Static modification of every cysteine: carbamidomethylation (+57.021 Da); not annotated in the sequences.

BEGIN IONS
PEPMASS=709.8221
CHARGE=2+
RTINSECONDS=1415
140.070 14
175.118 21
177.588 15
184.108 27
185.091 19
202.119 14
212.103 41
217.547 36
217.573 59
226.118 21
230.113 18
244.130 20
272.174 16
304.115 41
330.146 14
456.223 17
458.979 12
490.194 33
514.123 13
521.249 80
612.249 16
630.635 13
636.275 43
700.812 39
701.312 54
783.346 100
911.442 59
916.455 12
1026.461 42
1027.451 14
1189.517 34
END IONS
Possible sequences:
1) QTYDKFDTNMR (confidence 99%)
Molecular formula: C60H91N17O21S; Error: +0.0 ppm; Explained intensity: 64%; Bond coverage: 7 of 10; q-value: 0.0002; Measured neutral mass: 1417.630 Da
Ions assigned:
175.12,y1+
202.12,a2+
212.10,b2-H2O+
230.11,b2+
244.13,int DK
456.22,y7++
490.19,b4-H2O+
521.25,y4+
636.28,y5+
700.81,p-H2O++
701.31,p-NH3++
783.35,y6+
911.44,y7+
1026.46,y8+
1189.52,y9+

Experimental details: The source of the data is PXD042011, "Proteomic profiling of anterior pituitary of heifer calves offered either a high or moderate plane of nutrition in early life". Organism(s): Bos taurus. Enzyme: trypsin. The peptide ions were fragmented by HCD; the mass spectrometer was Q Exactive HF.